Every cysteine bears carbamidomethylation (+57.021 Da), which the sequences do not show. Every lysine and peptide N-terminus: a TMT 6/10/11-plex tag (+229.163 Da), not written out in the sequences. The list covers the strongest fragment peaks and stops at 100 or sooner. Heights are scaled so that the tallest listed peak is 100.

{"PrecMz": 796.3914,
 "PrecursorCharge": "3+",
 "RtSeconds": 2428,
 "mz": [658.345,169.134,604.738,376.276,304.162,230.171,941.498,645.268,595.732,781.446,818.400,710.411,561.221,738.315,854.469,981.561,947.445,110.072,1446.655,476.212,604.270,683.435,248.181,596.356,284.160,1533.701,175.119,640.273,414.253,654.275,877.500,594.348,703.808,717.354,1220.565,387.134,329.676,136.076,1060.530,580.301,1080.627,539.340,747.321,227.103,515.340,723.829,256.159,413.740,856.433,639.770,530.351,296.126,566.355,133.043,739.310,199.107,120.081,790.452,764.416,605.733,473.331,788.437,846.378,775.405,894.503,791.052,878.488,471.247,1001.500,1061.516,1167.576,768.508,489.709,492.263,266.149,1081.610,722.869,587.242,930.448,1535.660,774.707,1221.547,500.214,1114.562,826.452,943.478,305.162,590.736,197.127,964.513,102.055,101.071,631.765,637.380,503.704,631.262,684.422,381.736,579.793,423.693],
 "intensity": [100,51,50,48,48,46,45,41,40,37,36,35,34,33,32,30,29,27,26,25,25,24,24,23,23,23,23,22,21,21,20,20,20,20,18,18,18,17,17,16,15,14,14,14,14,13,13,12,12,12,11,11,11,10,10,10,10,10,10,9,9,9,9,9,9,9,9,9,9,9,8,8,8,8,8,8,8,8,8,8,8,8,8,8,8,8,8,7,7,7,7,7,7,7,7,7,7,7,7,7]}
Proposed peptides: {"FDGCHCDSVVSLANGYK": 0.99}
Theoretical neutral mass: 2386.1451 Da | Matched intensity: 35% | Bonds covered: 13 of 16 | Protein's organism: Rattus norvegicus | Measured neutral mass: 2386.152 Da
What each peak is: imm H (110.072), imm F (120.081), imm C(cam) (133.043), imm Y (136.076), tag ion (230.171), y(1) (376.276), b(5)^2 (423.693), b(2) (492.263), b(6)^2 (503.704), y(2) (539.340), b(7)^2 (561.221), b(8)-H2O^2 (595.732), y(3) (596.356), b(8)^2 (604.738), b(9)-H2O^2 (645.268), b(9)^2 (654.275), b(10)^2 (703.808), y(4) (710.411), b(11)-H2O^2 (738.315), b(11)^2 (747.321), y(5)-NH3 (764.416), y(5) (781.446), b(5) (846.378), y(6)-NH3 (877.500), y(7) (981.561), y(8) (1080.627)
Apparently also in the isolation window: PSPM[+15.9949]PVSPECLETLQGDER (3+), giving y(1) (175.119), y(2) (304.162), b(2) (414.253), y(4) (476.212), y(5) (604.270), b(4) (658.345), y(6) (717.354), y(7) (818.400), b(6) (854.469), b(7) (941.498), y(8) (947.445), y(9) (1060.530), y(10) (1220.565), y(12) (1446.655)

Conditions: The biological material was derived from Rattus norvegicus. Conditions of this sample: material: adenohypophysis; multiplexed conditions: negative control and GnRH (gonadorelin) treated. Proteins were digested with trypsin. The measurements used Q Exactive HF as the mass spectrometer and HCD for fragmentation.